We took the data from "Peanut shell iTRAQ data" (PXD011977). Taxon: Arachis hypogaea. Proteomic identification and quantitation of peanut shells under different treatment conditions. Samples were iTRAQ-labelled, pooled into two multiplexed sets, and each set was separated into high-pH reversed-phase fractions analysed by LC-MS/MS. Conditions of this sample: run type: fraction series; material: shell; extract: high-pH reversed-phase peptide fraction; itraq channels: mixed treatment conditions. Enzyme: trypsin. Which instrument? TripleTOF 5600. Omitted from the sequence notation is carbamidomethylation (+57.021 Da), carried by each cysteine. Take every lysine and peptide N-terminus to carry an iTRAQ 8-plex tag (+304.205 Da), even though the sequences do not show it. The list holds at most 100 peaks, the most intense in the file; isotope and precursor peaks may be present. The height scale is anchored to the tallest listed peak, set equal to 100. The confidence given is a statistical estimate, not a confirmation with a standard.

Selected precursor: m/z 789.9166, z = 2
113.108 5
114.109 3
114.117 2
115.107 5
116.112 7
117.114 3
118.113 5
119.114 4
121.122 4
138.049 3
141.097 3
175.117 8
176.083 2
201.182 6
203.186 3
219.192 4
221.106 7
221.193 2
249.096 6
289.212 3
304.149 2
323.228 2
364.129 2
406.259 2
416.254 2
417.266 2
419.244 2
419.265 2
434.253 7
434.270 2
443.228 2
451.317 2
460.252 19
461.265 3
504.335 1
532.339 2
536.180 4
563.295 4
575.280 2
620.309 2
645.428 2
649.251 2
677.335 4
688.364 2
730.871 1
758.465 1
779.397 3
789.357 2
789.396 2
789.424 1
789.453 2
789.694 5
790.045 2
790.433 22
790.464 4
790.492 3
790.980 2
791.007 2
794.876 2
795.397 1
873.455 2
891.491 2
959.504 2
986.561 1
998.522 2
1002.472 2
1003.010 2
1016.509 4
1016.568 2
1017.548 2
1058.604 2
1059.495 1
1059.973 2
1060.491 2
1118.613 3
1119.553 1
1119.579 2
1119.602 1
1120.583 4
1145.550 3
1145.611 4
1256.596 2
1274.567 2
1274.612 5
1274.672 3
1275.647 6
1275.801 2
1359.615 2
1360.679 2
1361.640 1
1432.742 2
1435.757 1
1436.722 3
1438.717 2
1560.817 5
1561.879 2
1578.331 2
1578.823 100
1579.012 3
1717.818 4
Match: EEGGITIN[+0.9840]GVER
Confidence: 99%
Modifications: deamidation on N8
Molecular formula: C59[13C]7H111N18[15N]O25
Theoretical neutral mass: 1577.8204 Da
Explained intensity: 50%
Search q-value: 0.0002
Measured neutral mass: 1577.819 Da
Order not shown by the fragments: I5-T6, G9-V10
Peak identities: 1578.823 prec; 460.252 y4; 175.117 y1; 434.253 b1; 116.112 reporter; 1275.647 b10; 118.113 reporter; 113.108 reporter; 115.107 reporter; 563.295 b2; 677.335 b4; 121.122 reporter; 119.114 reporter; 117.114 reporter; 114.109 reporter; 575.280 y5; 688.364 y6; 1119.579 b8; 873.455 b6-H2O; 620.309 b3; 406.259 a1; 114.117 reporter; 443.228 y4-NH3; 998.522 y10-H2O; 959.504 y9; 986.561 b7-H2O